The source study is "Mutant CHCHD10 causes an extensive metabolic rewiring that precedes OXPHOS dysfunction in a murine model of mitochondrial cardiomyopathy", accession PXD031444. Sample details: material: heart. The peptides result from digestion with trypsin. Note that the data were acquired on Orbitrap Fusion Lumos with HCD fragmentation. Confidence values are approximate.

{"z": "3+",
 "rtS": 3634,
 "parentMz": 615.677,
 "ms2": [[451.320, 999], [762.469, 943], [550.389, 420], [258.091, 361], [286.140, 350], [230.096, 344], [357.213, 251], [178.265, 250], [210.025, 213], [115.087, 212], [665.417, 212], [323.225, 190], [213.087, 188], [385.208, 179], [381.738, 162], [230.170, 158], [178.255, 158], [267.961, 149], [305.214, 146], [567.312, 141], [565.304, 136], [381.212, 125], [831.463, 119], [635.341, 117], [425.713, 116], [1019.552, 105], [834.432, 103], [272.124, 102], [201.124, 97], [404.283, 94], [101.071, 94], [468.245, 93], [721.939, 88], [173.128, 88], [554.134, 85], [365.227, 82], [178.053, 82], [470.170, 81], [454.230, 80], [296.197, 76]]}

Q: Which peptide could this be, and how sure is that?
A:
* LGDVISIQPC(cam)PDVK(tmtpro), 0.99

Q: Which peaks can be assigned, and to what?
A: 451.320: y1, 762.469: y4, 550.389: y2, 258.091: internal PC(cam), 286.140: b3, 230.096: internal PC(cam)-CO, 357.213: a4, 665.417: y3, 213.087: internal PD, 385.208: b4, 381.738: y4++, 305.214: intact tag, 567.312: b6-H2O, 565.304: y7-H2O++, 1019.552: y6, 272.124: internal GDV, 201.124: internal IS, 101.071: imm Q, 173.128: internal IS-CO, 470.170: internal PC(cam)PD

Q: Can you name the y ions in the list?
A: y1, y2, y3, y4 and y6.

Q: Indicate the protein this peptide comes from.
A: Transitional endoplasmic reticulum ATPase (Vcp, Q01853), residues 96 to 109.